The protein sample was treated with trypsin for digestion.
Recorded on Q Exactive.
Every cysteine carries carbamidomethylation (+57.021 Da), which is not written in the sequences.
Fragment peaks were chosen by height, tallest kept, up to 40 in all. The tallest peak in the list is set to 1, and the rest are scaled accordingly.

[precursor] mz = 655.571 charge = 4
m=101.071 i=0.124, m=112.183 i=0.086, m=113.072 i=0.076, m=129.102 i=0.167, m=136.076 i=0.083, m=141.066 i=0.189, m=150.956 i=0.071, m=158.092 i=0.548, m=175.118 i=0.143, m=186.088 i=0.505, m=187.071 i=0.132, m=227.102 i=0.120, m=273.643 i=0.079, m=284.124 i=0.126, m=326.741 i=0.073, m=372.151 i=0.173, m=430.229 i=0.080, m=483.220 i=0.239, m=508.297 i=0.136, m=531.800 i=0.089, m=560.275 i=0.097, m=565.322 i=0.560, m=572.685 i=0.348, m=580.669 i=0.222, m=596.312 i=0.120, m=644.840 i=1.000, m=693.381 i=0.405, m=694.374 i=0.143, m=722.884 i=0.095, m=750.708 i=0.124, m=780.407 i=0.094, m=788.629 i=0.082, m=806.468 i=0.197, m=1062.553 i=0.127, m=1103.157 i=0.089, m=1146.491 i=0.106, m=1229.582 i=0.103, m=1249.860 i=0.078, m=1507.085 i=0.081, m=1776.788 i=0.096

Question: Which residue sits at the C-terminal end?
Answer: It is arginine (R).

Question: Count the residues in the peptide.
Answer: It has 24 residues.

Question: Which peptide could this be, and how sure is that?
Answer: NAGEIGEM[Oxidation]K[GG]DGVPEGAQLQGPVHR (99%)

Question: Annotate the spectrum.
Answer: y1 at 175.118; y4 at 508.297; y5 at 565.322; y6 at 693.381; y7 at 806.468; y10²⁺ at 531.800; y11²⁺ at 596.312; y12²⁺ at 644.840; y12³⁺ at 430.229; y13²⁺ at 694.374; y14²⁺ at 722.884; y15²⁺ at 780.407; b2 at 186.088; b4 at 372.151; a2 at 158.092; int(GE) at 187.071; int(PE) at 227.102; int(PEG) at 284.124; int(PEGAQ) at 483.220; imm. Q at 101.071

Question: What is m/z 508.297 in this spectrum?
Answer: That peak, m/z 508.297, is y4: the last 4 residues (PVHR), charge 1+.

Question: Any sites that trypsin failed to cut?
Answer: Missed cleavages: none.